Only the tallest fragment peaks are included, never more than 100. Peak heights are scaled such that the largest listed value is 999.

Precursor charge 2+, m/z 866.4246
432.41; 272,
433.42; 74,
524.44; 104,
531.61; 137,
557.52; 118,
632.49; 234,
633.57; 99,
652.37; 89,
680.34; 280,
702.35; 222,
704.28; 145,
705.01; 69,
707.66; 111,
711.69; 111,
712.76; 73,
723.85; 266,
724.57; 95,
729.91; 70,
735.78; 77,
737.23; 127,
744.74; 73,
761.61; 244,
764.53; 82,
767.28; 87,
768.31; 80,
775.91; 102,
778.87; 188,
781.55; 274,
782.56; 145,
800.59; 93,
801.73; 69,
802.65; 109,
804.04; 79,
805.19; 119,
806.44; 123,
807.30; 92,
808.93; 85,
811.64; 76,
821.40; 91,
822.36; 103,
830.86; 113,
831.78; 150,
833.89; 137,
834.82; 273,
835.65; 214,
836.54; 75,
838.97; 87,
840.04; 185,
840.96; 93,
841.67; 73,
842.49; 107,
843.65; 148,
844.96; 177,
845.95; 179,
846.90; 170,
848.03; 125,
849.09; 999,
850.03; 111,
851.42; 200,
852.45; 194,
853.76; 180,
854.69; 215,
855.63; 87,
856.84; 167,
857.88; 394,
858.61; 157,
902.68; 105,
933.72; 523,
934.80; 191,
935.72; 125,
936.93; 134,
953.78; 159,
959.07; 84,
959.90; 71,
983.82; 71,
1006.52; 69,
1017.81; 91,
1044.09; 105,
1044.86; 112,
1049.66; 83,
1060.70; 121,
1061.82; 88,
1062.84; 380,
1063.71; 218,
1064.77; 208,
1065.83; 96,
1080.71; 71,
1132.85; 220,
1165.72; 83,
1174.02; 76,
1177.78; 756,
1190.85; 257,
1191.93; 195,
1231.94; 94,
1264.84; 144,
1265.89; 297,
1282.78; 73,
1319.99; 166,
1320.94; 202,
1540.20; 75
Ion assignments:
y4	432.41
y5 +V	531.61
y6 +T	632.49
y7 +E	761.61
y9 +AT	933.72
y10 +E	1062.84
y11 +Q	1190.85
y12 +E	1319.99
b5-H2O	524.44
b6-H2O	652.37
b7-H2O	781.55
b12-H2O	1282.78
precursor-H2O 2+	857.88
y4 iso1	433.42
y6 iso1	633.57
y9 iso1	934.80
y10 iso1	1063.71
y11 iso1	1191.93
Possible identities:
  EPSVEQEATETVSAVR	high
Calculated monoisotopic mass: 1730.8323 Da | Explained intensity: 25% | Backbone bonds with an ion: 8 of 15 | Protein match: Elongation factor Ts (SELMODRAFT_60716, D8QTN3) | Location: 319-334 | Organism: Selaginella moellendorffii | Order not fixed by the main ion series: E1-V4, A8-T9, S13-R16

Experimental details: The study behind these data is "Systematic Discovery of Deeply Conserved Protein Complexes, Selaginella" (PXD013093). Sample from Selaginella moellendorffii. Experimental condition: run type: fraction series; material: green tissue; extract: native protein extract, size exclusion chromatography; fraction: SEC fraction 04. Proteins were proteolysed with trypsin. The mass spectrometer was Orbitrap Fusion Lumos. Fragment masses are of low resolution, good to about 0.5 m/z.